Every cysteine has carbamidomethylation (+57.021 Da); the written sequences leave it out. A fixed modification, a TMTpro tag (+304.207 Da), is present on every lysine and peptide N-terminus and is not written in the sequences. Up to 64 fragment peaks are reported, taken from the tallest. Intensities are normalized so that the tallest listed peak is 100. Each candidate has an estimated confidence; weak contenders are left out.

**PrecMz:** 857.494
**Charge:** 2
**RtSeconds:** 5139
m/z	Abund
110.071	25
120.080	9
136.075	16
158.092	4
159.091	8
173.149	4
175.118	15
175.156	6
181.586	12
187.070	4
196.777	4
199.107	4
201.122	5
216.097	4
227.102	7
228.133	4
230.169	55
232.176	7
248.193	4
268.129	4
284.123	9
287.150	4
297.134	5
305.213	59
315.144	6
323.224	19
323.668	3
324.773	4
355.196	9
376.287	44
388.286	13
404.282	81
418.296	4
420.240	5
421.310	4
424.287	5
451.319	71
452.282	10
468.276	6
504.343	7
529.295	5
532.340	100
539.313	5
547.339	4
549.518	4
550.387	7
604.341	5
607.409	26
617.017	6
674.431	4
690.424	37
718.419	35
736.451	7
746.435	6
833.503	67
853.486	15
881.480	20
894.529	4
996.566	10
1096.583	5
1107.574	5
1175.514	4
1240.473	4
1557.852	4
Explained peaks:
451.319: y1 +K
550.387: y2 +V
607.409: y3 +G
736.451: y4 +E
833.503: y5 +P
996.566: y6 +Y
404.282: b1 +V
532.340: b2 +Q
718.419: b3 +W
881.480: b4 +Y
1107.574: b6 +PE
376.287: a1
504.343: a2
690.424: a3
853.486: a4
187.070: internal EG
199.107: internal PE-CO
227.102: internal PE
284.123: internal PEG
287.150: internal QW-CO
315.144: internal QW
136.075: immonium Y
159.091: immonium W
305.213: whole tag
What it could be:
#1 VQWYPEGVK (firm, 99%)
Modified residues: only the fixed ones | Molecular formula: C69[13C]14H126N14[15N]4O20 | Share of listed intensity explained: 68% | Backbone bonds with an ion: 8 of 8 | Measured neutral mass: 1712.973 Da

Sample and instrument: The biological material was derived from Mus musculus. Sample conditions: material: chondrocytes; extract: total protein (unenriched); fraction: 12. Digestion was done with trypsin. Instrument = Orbitrap Fusion Lumos.